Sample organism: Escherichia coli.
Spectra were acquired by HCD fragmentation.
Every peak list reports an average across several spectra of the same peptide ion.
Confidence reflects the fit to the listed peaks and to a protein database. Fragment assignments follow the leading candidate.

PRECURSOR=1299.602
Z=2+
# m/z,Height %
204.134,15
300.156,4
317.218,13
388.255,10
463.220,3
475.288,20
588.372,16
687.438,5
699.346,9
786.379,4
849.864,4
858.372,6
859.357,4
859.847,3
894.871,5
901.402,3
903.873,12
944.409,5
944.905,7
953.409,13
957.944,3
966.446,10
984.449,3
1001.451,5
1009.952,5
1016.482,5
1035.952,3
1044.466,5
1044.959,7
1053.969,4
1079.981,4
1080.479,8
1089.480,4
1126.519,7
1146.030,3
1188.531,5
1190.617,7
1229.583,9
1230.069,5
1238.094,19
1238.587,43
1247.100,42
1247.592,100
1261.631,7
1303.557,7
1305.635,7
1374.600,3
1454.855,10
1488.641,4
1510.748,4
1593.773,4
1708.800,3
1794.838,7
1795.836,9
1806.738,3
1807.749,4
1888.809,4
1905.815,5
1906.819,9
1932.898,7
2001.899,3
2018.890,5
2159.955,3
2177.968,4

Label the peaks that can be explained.
204.134: y2+
300.156: b3+
317.218: y3+
388.255: y4+
463.220: b4+
475.288: y5+
588.372: y6+
687.438: y7+
699.346: b6+
786.379: b7+
901.402: b8+
1009.952: y19-H2O++
1190.617: y12+
2018.890: y19-H2O+

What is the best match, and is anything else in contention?
1. EIGYVHSDM(cam)GFDANSC(cam)AVLSAIGK - 0.98

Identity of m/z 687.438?
The m/z 687.438 peak is y7+, meaning the last 7 residues (VLSAIGK), charge 1+.

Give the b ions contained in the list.
b3, b4, b6, b7 and b8.

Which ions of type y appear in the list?
y2, y3, y4, y5, y6, y7 and y12.

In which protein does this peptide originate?
S-adenosylmethionine synthase (metK, P0A817), residues 75 to 98.